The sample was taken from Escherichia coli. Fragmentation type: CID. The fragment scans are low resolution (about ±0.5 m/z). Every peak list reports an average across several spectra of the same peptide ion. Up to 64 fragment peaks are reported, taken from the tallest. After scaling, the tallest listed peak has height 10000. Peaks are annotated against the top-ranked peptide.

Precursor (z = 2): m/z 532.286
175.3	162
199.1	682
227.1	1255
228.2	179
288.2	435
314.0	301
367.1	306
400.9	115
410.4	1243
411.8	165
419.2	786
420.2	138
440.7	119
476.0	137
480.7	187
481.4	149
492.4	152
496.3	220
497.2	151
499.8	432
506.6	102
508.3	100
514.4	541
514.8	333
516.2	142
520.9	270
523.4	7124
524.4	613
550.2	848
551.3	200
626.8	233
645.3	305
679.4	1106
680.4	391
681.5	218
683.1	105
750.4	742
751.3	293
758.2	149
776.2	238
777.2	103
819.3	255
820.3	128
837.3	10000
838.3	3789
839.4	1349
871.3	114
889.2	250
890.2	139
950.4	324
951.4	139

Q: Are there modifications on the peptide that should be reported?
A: Modifications to report: none.

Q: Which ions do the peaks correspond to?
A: 199.1 [a2], 227.1 [b2], 288.2 [y2], 410.4 [y7-H2O 2+], 419.2 [y3], 420.2 [y3 iso1], 496.3 [b5-H2O], 523.4 [p-H2O 2+], 550.2 [y4], 551.3 [y4 iso1], 645.3 [b6], 679.4 [y5], 680.4 [y5 iso1], 750.4 [y6], 751.3 [y6 iso1], 776.2 [b7], 777.2 [b7 iso1], 819.3 [y7-H2O], 837.3 [y7], 838.3 [y7 iso1], 950.4 [y8], 951.4 [y8 iso1]

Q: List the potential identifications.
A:
1) ILSAEMMLR - confident

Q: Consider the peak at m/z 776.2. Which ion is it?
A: Identity of m/z 776.2: b7 - the first 7 residues (ILSAEMM), charge 1+.

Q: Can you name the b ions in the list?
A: b2, b6 and b7.

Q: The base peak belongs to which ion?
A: It is y7 at m/z 837.3: the last 7 residues (SAEMMLR), charge 1+.